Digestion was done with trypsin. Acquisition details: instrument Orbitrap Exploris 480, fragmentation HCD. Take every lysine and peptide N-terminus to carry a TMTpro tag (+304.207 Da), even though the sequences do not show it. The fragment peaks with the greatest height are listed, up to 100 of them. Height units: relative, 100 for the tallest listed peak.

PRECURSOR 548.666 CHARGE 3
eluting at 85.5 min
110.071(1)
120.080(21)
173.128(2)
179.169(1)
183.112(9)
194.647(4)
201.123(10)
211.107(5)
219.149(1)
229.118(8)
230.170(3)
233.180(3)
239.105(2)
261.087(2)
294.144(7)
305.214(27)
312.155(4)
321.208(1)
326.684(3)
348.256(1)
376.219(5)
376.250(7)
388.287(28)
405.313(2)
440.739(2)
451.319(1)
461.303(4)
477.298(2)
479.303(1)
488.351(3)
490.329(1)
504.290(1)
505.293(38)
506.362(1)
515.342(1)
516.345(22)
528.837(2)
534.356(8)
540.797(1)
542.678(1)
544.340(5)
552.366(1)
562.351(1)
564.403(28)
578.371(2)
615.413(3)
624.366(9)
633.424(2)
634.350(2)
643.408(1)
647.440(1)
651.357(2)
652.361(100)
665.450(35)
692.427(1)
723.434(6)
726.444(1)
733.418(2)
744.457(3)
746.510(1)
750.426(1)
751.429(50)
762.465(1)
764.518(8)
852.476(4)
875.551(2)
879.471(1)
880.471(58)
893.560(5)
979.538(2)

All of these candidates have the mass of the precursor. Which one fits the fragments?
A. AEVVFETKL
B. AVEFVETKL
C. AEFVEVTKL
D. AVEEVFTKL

Selected: C, AEFVEVTKL. The b and y ions that match come to 5 for A, 6 for B, 10 for C and 5 for D.

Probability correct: 0.99
Peak assignments: 652.361 is b3+, 880.471 is b5+, 751.429 is b4+, 505.293 is b2+, 665.450 is y3+, 564.403 is y2+, 305.214 is tag ion, 516.345 is int TK-H2O, 120.080 is imm(F), 201.123 is int VT, 624.366 is a3+, 183.112 is int VT-H2O, 534.356 is int TK, 229.118 is int VE, 764.518 is y4+, 376.250 is b1+, 723.434 is a4+, 211.107 is int VE-H2O, 893.560 is y5+, 852.476 is a5+, 615.413 is int VTK-H2O, 477.298 is a2+, 173.128 is int VT-CO, 634.350 is b3-H2O+, 875.551 is y5-H2O+, 979.538 is b6+, 633.424 is int VTK, 733.418 is b4-H2O+, 647.440 is y3-H2O+, 348.256 is a1+, 762.465 is int EVTK, 746.510 is y4-H2O+, 506.362 is int TK-CO